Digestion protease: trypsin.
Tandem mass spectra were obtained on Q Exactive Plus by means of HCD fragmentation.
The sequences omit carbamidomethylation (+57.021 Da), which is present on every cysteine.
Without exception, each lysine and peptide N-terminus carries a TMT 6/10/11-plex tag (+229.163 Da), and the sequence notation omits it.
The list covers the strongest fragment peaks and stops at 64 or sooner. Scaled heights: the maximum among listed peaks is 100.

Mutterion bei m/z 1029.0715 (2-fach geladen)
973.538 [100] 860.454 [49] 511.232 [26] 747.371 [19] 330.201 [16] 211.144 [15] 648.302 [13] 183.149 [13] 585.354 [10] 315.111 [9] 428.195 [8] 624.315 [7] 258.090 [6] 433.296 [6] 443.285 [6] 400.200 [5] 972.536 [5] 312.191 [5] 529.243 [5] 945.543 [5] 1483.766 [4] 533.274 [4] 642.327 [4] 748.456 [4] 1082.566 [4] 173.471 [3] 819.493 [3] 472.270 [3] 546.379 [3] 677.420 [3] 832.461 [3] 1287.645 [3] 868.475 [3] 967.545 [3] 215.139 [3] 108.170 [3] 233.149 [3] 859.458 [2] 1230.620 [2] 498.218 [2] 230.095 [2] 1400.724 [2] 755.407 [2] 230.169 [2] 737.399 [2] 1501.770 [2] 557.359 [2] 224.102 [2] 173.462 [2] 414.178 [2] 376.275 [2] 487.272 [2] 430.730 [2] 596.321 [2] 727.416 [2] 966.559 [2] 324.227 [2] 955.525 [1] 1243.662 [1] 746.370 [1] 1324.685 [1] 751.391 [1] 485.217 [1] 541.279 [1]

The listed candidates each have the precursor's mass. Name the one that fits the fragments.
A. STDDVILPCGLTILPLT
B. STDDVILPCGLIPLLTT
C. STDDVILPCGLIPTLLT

Candidate A, STDDVILPCGLTILPLT.

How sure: 0.99
Peak assignments: int(LP-CO) at 183.15, int(LP) at 211.14, y2-H2O at 215.14, int(PC-CO) at 230.10, tag ion at 230.17, y2 at 233.15, int(PC) at 258.09, y3-H2O at 312.19, int(PCG) at 315.11, int(ILP) at 324.23, y3 at 330.20, int(LPCG) at 428.20, y4 at 443.29, int(PCGLT) at 529.24, b3 at 533.27, int(PCGLTI) at 642.33, b4 at 648.30, b5 at 747.37, a6 at 832.46, b6 at 860.45, a7 at 945.54, b7-H2O at 955.53, b7 at 973.54, b9 at 1230.62, b10 at 1287.65, b11 at 1400.72, b12-H2O at 1483.77, b12 at 1501.77
Apparently also in the isolation window: GGGALPGEVDLEQDWSYNFAAMLGK, 3+, precursor 1028.52. Ions: y1 at 376.28, y2 at 433.30, b4 at 472.27, y3 at 546.38, b5 at 585.35, y4 at 677.42, y5 at 748.46, y6 at 819.49, b8 at 868.48, y7 at 966.56, b10 at 1082.57, y9 at 1243.66, b12 at 1324.69